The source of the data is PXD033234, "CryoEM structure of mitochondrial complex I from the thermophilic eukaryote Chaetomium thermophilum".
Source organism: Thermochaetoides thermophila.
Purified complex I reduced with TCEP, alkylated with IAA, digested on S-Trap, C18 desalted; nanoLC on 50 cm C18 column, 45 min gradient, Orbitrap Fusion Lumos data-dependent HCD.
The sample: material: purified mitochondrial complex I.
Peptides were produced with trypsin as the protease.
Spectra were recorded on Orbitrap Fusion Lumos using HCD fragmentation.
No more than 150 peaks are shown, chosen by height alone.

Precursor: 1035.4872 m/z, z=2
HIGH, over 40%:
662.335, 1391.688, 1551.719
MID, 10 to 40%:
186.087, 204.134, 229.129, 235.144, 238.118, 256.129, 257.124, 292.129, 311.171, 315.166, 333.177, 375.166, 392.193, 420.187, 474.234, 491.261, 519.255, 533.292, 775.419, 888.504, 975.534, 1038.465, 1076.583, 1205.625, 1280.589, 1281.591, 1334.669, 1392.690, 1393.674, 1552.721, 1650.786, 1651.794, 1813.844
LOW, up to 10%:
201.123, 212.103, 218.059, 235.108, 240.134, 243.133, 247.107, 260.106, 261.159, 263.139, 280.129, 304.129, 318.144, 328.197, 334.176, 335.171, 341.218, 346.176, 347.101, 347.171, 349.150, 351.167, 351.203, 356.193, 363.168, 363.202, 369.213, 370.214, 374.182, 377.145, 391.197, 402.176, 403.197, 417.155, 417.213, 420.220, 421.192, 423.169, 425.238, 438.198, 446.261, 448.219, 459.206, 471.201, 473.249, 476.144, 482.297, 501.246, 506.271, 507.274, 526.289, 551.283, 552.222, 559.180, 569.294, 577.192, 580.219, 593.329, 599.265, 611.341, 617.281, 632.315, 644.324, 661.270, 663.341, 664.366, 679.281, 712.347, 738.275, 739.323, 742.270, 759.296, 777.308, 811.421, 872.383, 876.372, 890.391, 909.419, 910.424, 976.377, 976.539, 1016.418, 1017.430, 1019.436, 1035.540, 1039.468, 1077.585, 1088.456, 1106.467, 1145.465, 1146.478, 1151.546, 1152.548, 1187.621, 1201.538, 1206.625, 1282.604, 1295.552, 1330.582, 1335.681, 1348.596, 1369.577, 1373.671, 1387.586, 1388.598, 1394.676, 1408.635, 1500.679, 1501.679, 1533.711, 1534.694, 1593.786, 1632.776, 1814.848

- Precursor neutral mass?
  Result 2068.960 Da; calc: (m/z − 1.00728) × 2.

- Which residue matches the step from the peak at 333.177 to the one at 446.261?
  The peaks are 113.084 apart, matching leucine or isoleucine (L/I) with residue mass 113.084.

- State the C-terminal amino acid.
  Lysine, K.

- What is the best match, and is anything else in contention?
  1. GAGAYVC(cam)GEETSLIESLEGK	0.99

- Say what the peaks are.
  b3 = 186.087; internal SL = 201.123; y2 = 204.134; internal C(cam)G = 218.059; a4 = 229.129; internal AY = 235.108; internal YV-CO = 235.144; internal IE = 243.133; b4 = 257.124; internal VC(cam) = 260.106; internal YV = 263.139; internal GAY = 292.129; y3-H2O = 315.166; y3 = 333.177; internal AYV = 334.176; internal C(cam)GE = 347.101; internal AGAY = 363.168; internal GAYV = 391.197; a5 = 392.193; b5-H2O = 402.176; b5 = 420.187; b5 isotope = 421.192; internal YVC(cam) = 423.169; y4 = 446.261; internal ESLE = 459.206; internal C(cam)GEE = 476.144; a6 = 491.261; b6-H2O = 501.246; b6 = 519.255; y5 = 533.292; y6-H2O = 644.324; b7-H2O = 661.270; y6 = 662.335; y6 isotope = 663.341; b7 = 679.281; y7 = 775.419; y8 = 888.504; y9 = 975.534; b10-H2O = 976.377; y9 isotope = 976.539; y10 = 1076.583; y10 isotope = 1077.585; y11-H2O = 1187.621; y11 = 1205.625; y11 isotope = 1206.625; b13 = 1295.552; y12 = 1334.669; y12 isotope = 1335.681; y13-H2O = 1373.671; y13 = 1391.688; y13 isotope = 1392.690; b14 = 1408.635; y14-H2O = 1533.711; y14-NH3 = 1534.694; y14 = 1551.719; y14 isotope = 1552.721; y15-H2O = 1632.776; y15 = 1650.786; y15 isotope = 1651.794; y16 = 1813.844; y16 isotope = 1814.848

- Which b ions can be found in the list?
  b3, b4, b5, b6, b7, b13 and b14.